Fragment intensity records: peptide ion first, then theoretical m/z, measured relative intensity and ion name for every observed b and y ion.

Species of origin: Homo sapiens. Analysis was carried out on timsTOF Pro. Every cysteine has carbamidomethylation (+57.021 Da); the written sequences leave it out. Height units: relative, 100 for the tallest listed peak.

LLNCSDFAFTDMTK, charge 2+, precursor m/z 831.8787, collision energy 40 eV
[341.218, 80] [b3]
[379.201, 76] [y3]
[494.228, 41] [y4]
[501.249, 65] [b4]
[595.276, 99] [y5]
[703.308, 37] [b6]
[742.344, 69] [y6]
[813.381, 65] [y7]
[850.376, 80] [b7]
[921.413, 45] [b8]
[960.450, 58] [y8]
[1075.476, 58] [y9]
[1162.509, 56] [y10]
[1169.530, 22] [b10]
[1322.539, 100] [y11]
[1436.582, 41] [y12]
[1516.645, 15] [b13]

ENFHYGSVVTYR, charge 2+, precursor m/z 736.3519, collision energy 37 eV
[528.220, 100] [b4]
[538.298, 87] [y4]
[781.420, 47] [y7]
[934.405, 49] [b8]
[944.484, 74] [y8]
[1033.474, 47] [b9]
[1081.542, 33] [y9]

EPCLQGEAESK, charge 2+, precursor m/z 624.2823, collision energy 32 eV
[434.225, 83] [y4]
[620.289, 100] [y6]
[628.276, 60] [b5]
[748.347, 67] [y7]
[861.431, 71] [y8]
[885.377, 74] [b8]
[1021.462, 58] [y9]
[1118.515, 43] [y10]

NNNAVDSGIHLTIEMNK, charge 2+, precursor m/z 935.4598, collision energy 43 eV
[392.196, 27] [y3]
[414.173, 98] [b4]
[628.269, 85] [b6]
[848.455, 100] [y7]
[985.514, 29] [y8]
[1022.465, 54] [b10]
[1135.549, 13] [b11]
[1236.597, 33] [b12]
[1357.678, 16] [y12]

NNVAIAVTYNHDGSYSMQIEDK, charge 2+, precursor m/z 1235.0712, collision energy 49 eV
[504.266, 87] [y4]
[583.320, 57] [b6]
[1197.601, 100] [b11]
[1409.600, 71] [y12]
[1619.745, 84] [b15]

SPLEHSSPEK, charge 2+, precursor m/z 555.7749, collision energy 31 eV
[373.208, 56] [y3]
[547.272, 100] [y5]
[564.278, 28] [b5]
[651.310, 41] [b6]
[684.331, 44] [y6]
[738.342, 16] [b7]
[813.374, 5] [y7]
[835.394, 42] [b8]
[926.458, 43] [y8]
[964.437, 52] [b9]

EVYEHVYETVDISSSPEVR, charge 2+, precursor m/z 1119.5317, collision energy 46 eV
[500.283, 90] [y4]
[658.283, 100] [b5]
[757.352, 72] [b6]
[761.379, 28] [y7]
[874.463, 76] [y8]
[989.490, 69] [y9]
[1088.558, 46] [y10]
[1318.649, 67] [y12]

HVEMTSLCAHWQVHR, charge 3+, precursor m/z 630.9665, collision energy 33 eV
[237.135, 52] [b2]
[312.178, 96] [y2]
[343.152, 44] [b6^2]
[366.177, 55] [b3]
[411.246, 44] [y3]
[497.218, 45] [b4]
[539.305, 40] [y4]
[547.259, 69] [y8^2]
[583.758, 47] [b10^2]
[598.265, 100] [b5]
[603.801, 62] [y9^2]
[676.797, 68] [b11^2]
[685.297, 96] [b6]
[725.384, 43] [y5]
[740.827, 47] [b12^2]
[763.361, 72] [y12^2]
[827.883, 68] [y13^2]
[862.443, 41] [y6]
[877.417, 57] [y14^2]
[933.480, 29] [y7]
[958.412, 47] [b8]
[1029.449, 21] [b9]
[1093.511, 19] [y8]
[1206.595, 21] [y9]

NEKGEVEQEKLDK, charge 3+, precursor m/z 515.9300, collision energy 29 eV
[375.224, 96] [y3]
[503.319, 100] [y4]
[558.252, 67] [b5]
[632.361, 65] [y5]
[642.825, 53] [b11^2]
[651.849, 64] [y11^2]
[657.320, 27] [b6]
[700.339, 68] [b12^2]
[760.420, 36] [y6]
[889.463, 55] [y7]
[988.531, 35] [y8]
[1174.595, 42] [y10]

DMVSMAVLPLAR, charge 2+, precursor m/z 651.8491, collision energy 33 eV
[247.075, 86] [b2]
[346.143, 37] [b3]
[433.175, 74] [b4]
[456.293, 51] [y4]
[569.377, 36] [y5]
[635.253, 6] [b6]
[668.445, 69] [y6]
[739.482, 100] [y7]
[870.523, 91] [y8]
[957.555, 49] [y9]
[1056.623, 64] [y10]